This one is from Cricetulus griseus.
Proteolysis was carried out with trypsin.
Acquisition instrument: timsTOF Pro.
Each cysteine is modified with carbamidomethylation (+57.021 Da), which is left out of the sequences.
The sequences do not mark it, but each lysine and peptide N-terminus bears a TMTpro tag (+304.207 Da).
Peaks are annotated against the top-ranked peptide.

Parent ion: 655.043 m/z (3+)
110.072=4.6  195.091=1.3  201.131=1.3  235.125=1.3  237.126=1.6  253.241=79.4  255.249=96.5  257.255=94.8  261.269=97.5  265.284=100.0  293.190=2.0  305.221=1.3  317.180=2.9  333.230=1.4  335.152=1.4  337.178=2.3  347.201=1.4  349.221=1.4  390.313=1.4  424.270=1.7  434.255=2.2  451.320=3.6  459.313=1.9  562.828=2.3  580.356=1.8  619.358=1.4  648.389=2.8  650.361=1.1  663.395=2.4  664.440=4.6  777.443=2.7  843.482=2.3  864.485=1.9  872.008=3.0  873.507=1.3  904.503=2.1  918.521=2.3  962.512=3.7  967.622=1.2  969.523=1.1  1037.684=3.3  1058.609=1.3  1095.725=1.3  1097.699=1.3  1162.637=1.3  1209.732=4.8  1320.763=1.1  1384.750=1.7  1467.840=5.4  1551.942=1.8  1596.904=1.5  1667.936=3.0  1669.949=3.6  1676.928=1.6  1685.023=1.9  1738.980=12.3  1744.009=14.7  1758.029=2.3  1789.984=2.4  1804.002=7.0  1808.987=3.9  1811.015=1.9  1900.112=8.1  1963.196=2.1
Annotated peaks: y1 +K = 451.320 | y3 +NV = 664.440 | y7 = 1058.609 | b3 +TLE = 648.389 | b4 +E = 777.443 | b6 +QG = 962.512 | b8 +VT = 1162.637 | immonium H = 110.072
Matches:
- TLEEQGVTHNVK (90%)
Mods: only the fixed ones
Chemical formula: C73[13C]14H145N19[15N]4O27
Intensity explained: 4%
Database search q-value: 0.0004
Measured neutral mass: 1962.107 Da
Residues whose order the peaks leave open: T1-E3, V7-T8, N10-V11